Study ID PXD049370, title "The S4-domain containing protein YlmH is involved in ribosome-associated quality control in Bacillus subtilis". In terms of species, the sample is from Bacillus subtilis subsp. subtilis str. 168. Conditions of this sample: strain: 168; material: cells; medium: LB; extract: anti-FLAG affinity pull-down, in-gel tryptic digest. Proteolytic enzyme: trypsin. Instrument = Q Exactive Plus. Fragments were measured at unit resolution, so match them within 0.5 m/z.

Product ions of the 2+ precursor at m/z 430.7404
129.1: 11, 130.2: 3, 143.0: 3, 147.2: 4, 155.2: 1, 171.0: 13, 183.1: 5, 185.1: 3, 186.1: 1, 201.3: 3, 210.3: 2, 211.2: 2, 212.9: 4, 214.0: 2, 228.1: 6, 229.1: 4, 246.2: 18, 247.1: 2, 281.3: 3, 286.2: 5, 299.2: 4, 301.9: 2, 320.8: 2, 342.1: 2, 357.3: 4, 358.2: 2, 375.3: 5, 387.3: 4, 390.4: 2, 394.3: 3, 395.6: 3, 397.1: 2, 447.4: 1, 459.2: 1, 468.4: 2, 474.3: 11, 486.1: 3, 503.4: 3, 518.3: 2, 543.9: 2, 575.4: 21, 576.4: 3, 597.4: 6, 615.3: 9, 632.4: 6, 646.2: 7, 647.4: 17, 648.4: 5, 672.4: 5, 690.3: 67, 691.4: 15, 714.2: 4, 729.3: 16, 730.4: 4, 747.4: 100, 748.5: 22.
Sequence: IGDTVEVK, secure, 99%
Mods: none
Mass error: +1.3 ppm
Share of listed intensity explained: 74%
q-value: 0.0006
Source protein: Serine protease Do-like HtrA (htrA, O34358)
Taxon: Bacillus subtilis
Neutral mass: 859.466 Da
Order not shown by the fragments: none
Ions assigned:
y7 747.4
y6 690.3
y7 iso1 748.5
y5 575.4
y2 246.2
y7-H2O 729.3
y6 iso1 691.4
b2 171.0
y4 474.3
y1-H2O 129.1
b6 615.3
y2-H2O 228.1
b6-H2O 597.4
y3 375.3
b3 286.2
y6-H2O 672.4
b4 387.3
y3-H2O 357.3
y1 147.2
y5 iso1 576.4